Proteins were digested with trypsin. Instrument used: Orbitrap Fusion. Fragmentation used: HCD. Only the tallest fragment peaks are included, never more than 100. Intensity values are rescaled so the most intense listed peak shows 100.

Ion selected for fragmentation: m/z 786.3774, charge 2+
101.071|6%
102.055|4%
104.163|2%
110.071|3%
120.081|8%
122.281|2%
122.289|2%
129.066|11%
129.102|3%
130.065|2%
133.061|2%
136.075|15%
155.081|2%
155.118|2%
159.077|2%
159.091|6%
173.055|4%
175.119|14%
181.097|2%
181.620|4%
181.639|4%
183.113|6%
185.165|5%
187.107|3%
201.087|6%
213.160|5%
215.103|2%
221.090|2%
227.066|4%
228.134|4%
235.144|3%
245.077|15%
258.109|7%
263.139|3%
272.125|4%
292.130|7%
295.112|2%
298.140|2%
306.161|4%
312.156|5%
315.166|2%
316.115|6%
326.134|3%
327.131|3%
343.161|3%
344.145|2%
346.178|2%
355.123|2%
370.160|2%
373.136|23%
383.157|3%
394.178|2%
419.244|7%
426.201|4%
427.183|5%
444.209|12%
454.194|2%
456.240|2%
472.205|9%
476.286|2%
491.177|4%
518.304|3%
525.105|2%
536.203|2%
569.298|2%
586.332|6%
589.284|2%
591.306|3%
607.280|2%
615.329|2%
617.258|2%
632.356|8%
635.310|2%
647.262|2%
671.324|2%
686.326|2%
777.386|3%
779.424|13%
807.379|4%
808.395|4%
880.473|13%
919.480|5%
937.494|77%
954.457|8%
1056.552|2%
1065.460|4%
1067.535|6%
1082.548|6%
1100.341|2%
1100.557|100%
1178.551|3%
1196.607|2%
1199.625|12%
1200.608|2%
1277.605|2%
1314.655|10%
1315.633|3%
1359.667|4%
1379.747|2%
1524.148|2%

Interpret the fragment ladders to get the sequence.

With a charge of 2+, the precursor at m/z 786.3774 amounts to 1570.740 Da as a neutral molecule.

y series, read from the C-terminus, starting from water plus a proton (19.018):
y1 175.119: +156.101 = R
y2 306.161: +131.042 = M
y3 419.244: +113.083 = L/I
y5 632.356: +213.112 = a gap that could be G + R, or N + V
y6 779.424: +147.068 = F
y7 880.473: +101.049 = T
y8 937.494: +57.021 = G
y9 1100.557: +163.063 = Y
y10 1199.625: +99.068 = V
y11 1314.655: +115.030 = D
End of the y ladder to MH+: 257.09 = a gap that could be E + Q

b ladder, read from the N-terminal end, beginning with a proton (1.007):
b(n) 129.066: +128.059 = a gap that could be Q, or A + G
b(n) 258.109: +129.043 = E
b(n) 373.136: +115.027 = D
b(n) 472.205: +99.069 = V

Sequence with mass gaps: {128.059}EDVYGTF{213.112}LMR. Leu and Ile weigh the same, so both are written L.

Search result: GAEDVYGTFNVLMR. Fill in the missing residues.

128.059 = GA (calculated 128.059)
213.112 = NV (calculated 213.111)
Its calculated mass is 1570.745 Da, and the precursor gives 1570.740.

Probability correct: 99%
Fragment annotation: 101.071 a2, 102.055 Imm-E, 120.081 Imm-F, 129.066 b2, 136.075 Imm-Y, 159.077 internal GT, 175.119 y1, 185.165 internal VL-CO, 187.107 internal DV-CO, 201.087 internal AE, 213.160 internal VL, 215.103 internal DV, 221.090 internal YG, 227.066 internal ED-H2O, 235.144 internal VY-CO, 245.077 internal ED, 258.109 b3, 263.139 internal VY, 306.161 y2, 316.115 internal AED, 326.134 internal EDV-H2O, 344.145 internal EDV, 355.123 b4-H2O, 373.136 b4, 419.244 y3, 444.209 a5, 454.194 b5-H2O, 472.205 b5, 591.306 y10-H2O^2+, 615.329 y5-NH3, 617.258 b6-H2O, 632.356 y5, 779.424 y6, 880.473 y7, 919.480 y8-H2O, 937.494 y8, 1082.548 y9-H2O, 1100.557 y9, 1199.625 y10, 1314.655 y11